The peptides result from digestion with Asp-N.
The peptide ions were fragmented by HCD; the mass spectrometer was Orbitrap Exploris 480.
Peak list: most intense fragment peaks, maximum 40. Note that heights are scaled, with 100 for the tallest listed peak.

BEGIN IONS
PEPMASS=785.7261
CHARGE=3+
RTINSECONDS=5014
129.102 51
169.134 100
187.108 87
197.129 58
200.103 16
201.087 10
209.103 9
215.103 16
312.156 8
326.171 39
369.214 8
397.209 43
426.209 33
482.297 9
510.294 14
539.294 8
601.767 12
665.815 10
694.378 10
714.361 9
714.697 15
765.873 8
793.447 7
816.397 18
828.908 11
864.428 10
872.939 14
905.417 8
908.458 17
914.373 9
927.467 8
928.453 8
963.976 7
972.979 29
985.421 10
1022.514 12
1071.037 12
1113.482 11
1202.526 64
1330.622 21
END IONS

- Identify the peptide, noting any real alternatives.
  DVPVEALTTVKPYC(cam)NEIHAQA
Assignment confidence: very high
Other possibilities: none in contention

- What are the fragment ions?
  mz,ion
426.209,y4
539.294,y5
1202.526,y10
601.767,y10++
1330.622,y11
665.815,y11++
765.873,y13++
816.397,y14++
872.939,y15++
908.458,y16++
972.979,y17++
1022.514,y18++
1071.037,y19++
714.361,y19+++
215.103,b2
312.156,b3
200.103,y2-H2O
201.087,y2-NH3
864.428,y15-NH3++
963.976,y17-H2O++
187.108,a2
169.134,internal-VP-CO
197.129,internal-VP
209.103,internal-HA
326.171,internal-PVE
397.209,internal-PVEA
510.294,internal-PVEAL
714.697,y19+++ isotope